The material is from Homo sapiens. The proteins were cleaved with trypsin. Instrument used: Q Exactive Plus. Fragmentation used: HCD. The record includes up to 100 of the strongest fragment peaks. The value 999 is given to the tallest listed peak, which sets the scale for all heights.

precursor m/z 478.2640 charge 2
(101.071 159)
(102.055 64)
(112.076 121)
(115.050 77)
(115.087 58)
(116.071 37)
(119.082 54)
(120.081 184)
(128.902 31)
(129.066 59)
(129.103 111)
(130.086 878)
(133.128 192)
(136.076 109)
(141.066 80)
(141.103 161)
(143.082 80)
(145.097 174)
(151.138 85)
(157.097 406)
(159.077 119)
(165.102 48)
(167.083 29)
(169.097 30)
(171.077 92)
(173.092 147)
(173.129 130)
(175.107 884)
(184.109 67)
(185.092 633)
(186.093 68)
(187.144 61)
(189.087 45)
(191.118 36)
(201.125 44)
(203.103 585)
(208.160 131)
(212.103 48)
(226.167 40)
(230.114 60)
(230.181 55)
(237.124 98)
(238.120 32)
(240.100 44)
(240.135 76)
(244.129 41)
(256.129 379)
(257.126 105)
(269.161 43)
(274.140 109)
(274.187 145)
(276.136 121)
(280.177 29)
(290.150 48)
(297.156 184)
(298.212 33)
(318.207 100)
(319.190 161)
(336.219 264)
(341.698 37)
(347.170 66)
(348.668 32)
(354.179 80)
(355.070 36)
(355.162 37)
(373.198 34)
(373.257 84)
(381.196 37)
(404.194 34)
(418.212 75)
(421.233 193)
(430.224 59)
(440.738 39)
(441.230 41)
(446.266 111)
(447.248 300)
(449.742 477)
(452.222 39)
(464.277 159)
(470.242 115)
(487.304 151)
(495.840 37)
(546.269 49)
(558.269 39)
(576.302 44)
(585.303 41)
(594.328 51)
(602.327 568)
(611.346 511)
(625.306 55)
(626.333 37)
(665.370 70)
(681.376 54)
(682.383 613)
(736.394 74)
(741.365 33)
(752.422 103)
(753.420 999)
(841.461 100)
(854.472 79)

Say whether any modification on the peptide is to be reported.
Yes, it carries a SILAC label on K9.

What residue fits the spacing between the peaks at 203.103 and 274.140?
Difference 71.037, in line with alanine (A) (residue mass 71.037).

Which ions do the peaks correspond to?
imm. Q: 101.071
internal AA-CO: 115.087
imm. F: 120.081
y1-H2O: 133.128
internal AA: 143.082
internal TA-CO: 145.097
y1: 151.138
internal TA: 173.092
a2: 175.107
b2-H2O: 185.092
b2: 203.103
y2: 208.160
internal TAA: 244.129
b3-H2O: 256.129
internal QQ: 257.126
b3: 274.140
internal FQ: 276.136
internal AAF: 290.150
y3-H2O: 318.207
y3-NH3: 319.190
y3: 336.219
y6^2+: 341.698
internal AFQ: 347.170
internal FQQ: 404.194
internal AAFQ: 418.212
y4-H2O: 446.266
y4-NH3: 447.248
y4: 464.277
y5: 611.346
y6: 682.383
y7-NH3: 736.394
y7: 753.420
y8: 854.472

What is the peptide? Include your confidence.
* TTAAFQQGK(+4) | 0.99

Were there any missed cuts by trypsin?
Count: 0.

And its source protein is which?
U1 small nuclear ribonucleoprotein C (SNRPC, P09234), residues 53 to 61.

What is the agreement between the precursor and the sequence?
The theoretical value, m/z 478.2609, yields a relative error of +6.5 ppm.